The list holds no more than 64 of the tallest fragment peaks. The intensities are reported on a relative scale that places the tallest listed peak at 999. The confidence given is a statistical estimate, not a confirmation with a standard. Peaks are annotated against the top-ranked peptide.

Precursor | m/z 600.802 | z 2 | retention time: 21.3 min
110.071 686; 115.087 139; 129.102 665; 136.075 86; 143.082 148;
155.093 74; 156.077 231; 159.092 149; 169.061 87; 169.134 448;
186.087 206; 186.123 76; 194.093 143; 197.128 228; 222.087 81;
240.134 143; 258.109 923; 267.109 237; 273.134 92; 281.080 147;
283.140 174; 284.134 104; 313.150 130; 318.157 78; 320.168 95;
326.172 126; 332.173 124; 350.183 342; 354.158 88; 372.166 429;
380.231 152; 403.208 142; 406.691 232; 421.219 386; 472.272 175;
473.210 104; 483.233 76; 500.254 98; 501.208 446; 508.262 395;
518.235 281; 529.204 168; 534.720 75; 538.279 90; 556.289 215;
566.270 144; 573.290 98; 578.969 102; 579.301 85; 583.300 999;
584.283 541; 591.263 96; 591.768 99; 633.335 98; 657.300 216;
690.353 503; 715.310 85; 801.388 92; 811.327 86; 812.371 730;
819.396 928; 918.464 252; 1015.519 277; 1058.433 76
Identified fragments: {"169.061": "b2-NH3", "186.087": "b2", "283.140": "b3", "326.172": "internal-PVE", "508.262": "y10++", "633.335": "y6", "690.353": "y7", "801.388": "y8-H2O", "819.396": "y8", "918.464": "y9", "1015.519": "y10"}
Putative peptide: ANPVEGSSGRQV (90%)
PTMs: none
Monoisotopic mass: 1199.5895 Da
Backbone bonds with an ion: 5 of 11
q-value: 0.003
From protein: Poly(rC)-binding protein 1 (PCBP1, Q15365)
Protein positions: 316-327
Measured neutral mass: 1199.589 Da
Order taken from the database: A1-N2, S7-V12

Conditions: Species in the dataset: Escherichia coli and Homo sapiens. Sample details: strain: A549; material: cells. Prep note: protease digestion skipped. Instrument: Orbitrap Exploris 480; fragmentation: HCD.